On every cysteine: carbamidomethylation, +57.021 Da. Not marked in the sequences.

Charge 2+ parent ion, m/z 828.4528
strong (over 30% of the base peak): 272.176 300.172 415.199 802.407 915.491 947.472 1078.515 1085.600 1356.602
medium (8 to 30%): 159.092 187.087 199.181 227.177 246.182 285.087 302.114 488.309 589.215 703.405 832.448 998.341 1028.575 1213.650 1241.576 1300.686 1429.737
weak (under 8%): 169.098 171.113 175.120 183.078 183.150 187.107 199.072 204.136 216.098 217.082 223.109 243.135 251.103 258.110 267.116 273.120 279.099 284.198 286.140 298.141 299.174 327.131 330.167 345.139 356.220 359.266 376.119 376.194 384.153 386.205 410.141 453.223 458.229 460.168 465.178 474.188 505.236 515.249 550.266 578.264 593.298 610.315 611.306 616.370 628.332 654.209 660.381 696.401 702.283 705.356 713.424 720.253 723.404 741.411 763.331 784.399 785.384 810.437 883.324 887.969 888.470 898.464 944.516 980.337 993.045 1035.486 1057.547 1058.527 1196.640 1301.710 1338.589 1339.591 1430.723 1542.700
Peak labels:
- y1, 175.120
- a2, 199.181
- b2, 227.177
- int SQG, 273.120
- int GII, 284.198
- int QGI, 299.174
- int ESQ-H2O, 327.131
- int LES, 330.167
- int ESQ, 345.139
- b3, 356.220
- y3, 376.194
- int SQGI, 386.205
- int LESQ, 458.229
- y4, 505.236
- b6-H2O, 610.315
- b6-NH3, 611.306
- b6, 628.332
- y6, 705.356
- a7, 713.424
- b7-H2O, 723.404
- b7, 741.411
- y7-H2O, 784.399
- y7-NH3, 785.384
- y7, 802.407
- y8-NH3, 898.464
- y8, 915.491
- y9, 1028.575
- y10, 1085.600
- y11-NH3, 1196.640
- y11, 1213.650
- y12, 1300.686
- y13, 1429.737
Sequence: LLESQGIIPSLESNR
Estimated probability: 0.99
Molecular formula: C71H122N20O25
Theoretical neutral mass: 1654.8890 Da
Explained intensity: 38%
Order taken from the database: S10-L11, S13-N14
Probably mixed in: LWDYMDESQEIVK, 2+, precursor 828.39. Ions: y2 246.182, b2 300.172, y3 359.266, b3 415.199, y4 488.309, b4 578.264, y5 616.370, y6 703.405, y7 832.448, y8 947.472, y9 1078.515, y10 1241.576, y11 1356.602

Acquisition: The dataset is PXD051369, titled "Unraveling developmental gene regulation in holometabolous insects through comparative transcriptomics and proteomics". In terms of species, the sample is from Bombyx mori. Experimental condition: material: whole animal; time: pupa, day 3 post-pupation; stage: pupa. Enzymatic digestion was performed using trypsin. Spectra were recorded on Orbitrap Exploris 480 using HCD fragmentation.